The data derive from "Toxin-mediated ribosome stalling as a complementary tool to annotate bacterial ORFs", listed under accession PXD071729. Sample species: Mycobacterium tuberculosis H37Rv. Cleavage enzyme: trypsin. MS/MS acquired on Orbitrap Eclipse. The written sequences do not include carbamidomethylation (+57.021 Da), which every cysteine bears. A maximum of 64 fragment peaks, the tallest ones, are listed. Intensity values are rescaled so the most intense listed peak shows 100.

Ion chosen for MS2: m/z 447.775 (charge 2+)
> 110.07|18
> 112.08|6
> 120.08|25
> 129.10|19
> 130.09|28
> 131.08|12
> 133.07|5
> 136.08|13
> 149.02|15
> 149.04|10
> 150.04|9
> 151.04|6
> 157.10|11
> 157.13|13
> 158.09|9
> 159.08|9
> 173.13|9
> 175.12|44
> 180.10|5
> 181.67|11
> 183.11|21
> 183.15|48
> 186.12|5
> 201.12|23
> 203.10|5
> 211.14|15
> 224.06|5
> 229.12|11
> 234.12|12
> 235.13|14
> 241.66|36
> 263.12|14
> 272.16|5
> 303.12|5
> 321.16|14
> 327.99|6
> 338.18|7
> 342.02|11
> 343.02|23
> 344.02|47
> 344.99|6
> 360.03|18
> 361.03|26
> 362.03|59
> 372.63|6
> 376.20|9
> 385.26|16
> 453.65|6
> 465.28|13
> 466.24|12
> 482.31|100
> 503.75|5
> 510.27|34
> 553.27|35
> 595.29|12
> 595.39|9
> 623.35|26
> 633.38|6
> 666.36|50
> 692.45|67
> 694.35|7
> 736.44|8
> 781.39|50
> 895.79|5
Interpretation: TTPLPPIR (0.99)
PTMs: none | Elemental formula: C41H71N11O11 | Backbone bonds with an ion: 5 of 7 | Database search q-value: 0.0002 | Species: Mycobacterium tuberculosis | Precursor neutral mass: 893.535 Da | Stretches of unproven order: P6-I7
Annotated peaks: 158.09 is y1-NH3+, 175.12 is y1+, 203.10 is b2+, 241.66 is y4++, 272.16 is a3+, 385.26 is y3+, 465.28 is y4-NH3+, 482.31 is y4+, 595.39 is y5+, 692.45 is y6+